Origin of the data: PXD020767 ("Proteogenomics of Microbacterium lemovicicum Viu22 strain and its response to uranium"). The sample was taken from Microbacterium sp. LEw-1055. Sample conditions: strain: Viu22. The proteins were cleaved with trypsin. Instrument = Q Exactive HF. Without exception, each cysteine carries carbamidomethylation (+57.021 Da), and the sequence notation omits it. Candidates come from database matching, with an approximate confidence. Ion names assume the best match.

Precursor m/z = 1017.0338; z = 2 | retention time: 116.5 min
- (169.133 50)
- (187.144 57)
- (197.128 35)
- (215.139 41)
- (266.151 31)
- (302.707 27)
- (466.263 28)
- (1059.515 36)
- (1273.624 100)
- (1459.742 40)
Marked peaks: y10 at 1059.515 | y12 +TI at 1273.624 | y14 +SV at 1459.742 | b2 +TL at 215.139 | b2-H2O at 197.128 | a2 at 187.144
Leading candidate: TLYPVSVTIDEVVAEAGNR
Confidence in the match: 60%
Measured neutral mass: 2032.053 Da